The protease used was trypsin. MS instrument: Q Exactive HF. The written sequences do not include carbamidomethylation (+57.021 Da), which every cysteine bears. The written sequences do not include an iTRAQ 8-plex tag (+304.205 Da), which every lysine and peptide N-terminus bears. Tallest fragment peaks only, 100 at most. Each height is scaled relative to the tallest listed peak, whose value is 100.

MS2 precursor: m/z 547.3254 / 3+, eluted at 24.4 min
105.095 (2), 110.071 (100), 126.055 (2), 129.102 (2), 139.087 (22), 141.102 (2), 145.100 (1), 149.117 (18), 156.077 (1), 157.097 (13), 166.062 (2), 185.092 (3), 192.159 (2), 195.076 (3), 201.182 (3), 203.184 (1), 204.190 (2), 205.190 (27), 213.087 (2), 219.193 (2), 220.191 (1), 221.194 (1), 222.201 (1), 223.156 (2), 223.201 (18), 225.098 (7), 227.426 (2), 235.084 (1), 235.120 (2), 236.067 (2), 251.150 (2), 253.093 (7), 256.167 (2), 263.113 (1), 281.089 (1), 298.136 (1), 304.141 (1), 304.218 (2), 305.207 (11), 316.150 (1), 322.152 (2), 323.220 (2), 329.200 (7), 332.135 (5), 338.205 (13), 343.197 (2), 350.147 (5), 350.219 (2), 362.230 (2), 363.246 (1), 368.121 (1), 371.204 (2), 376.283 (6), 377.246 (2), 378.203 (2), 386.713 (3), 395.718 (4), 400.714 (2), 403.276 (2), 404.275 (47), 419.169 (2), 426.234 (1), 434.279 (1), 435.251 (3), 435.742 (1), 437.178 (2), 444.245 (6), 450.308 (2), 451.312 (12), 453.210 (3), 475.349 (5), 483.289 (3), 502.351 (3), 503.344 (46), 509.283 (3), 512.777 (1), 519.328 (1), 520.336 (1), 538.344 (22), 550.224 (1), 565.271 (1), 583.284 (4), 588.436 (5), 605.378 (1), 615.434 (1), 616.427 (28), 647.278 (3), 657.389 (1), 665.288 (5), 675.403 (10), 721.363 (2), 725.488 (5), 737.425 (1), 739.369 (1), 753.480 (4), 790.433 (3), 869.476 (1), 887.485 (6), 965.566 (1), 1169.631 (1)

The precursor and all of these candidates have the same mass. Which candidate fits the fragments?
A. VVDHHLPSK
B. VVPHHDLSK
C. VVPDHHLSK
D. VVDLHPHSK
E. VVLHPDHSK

Answer E: VVLHPDHSK. Compare the matched b and y ions: 4 for A, 4 for B, 4 for C, 8 for D and 16 for E.

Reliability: almost certain, 99%
Matched peaks:
m/z 110.07: immonium H
m/z 225.10: internal HS
m/z 253.09: internal DH
m/z 329.20: y3-H2O++
m/z 338.21: y3++
m/z 376.28: a1
m/z 377.25: b4++
m/z 386.71: y4-H2O++
m/z 395.72: y4++
m/z 404.28: b1
m/z 444.25: y5++
m/z 451.31: y1
m/z 475.35: a2
m/z 483.29: b6++
m/z 503.34: b2
m/z 512.78: y6++
m/z 520.34: y2-H2O
m/z 538.34: y2
m/z 588.44: a3
m/z 616.43: b3
m/z 657.39: y3-H2O
m/z 675.40: y3
m/z 725.49: a4
m/z 753.48: b4
m/z 790.43: y4
m/z 869.48: y5-H2O
m/z 887.49: y5
m/z 965.57: b6